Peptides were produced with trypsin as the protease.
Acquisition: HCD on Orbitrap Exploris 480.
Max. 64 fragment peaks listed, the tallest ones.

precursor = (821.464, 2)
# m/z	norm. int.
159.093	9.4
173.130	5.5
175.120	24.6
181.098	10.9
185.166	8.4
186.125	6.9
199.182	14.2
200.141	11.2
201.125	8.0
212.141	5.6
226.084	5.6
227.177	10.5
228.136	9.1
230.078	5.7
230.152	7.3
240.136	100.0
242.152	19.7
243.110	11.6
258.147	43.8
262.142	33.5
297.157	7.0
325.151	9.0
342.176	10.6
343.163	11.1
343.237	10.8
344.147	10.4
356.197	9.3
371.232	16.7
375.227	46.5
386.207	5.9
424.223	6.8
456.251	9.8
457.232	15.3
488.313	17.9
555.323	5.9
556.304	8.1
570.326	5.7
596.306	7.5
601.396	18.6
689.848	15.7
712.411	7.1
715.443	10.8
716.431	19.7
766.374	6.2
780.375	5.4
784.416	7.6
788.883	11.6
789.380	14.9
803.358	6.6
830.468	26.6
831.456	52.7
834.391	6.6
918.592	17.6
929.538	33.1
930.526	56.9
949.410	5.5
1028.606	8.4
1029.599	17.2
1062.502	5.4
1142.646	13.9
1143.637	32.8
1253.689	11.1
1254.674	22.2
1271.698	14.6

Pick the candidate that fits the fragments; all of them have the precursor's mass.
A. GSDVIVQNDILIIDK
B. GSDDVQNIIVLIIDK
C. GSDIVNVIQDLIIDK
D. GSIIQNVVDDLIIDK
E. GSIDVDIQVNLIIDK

Option: D; peptide: GSIIQNVVDDLIIDK.

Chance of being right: 0.99
Fragment ions: 173.130: int(SI-CO) | 199.182: int(II-CO) | 201.125: int(SI) | 227.177: int(II) | 230.152: a3+ | 240.136: b3-H2O+ | 242.152: int(IQ) | 243.110: int(QN) | 258.147: b3+ | 262.142: y2+ | 343.237: a4+ | 344.147: int(DDL) | 356.197: int(IQN) | 371.232: b4+ | 375.227: y3+ | 457.232: int(DDLI) | 488.313: y4+ | 596.306: b6-NH3+ | 601.396: y5+ | 712.411: b7+ | 716.431: y6+ | 831.456: y7+ | 930.526: y8+ | 1029.599: y9+ | 1143.637: y10+ | 1253.689: y11-H2O+ | 1254.674: y11-NH3+ | 1271.698: y11+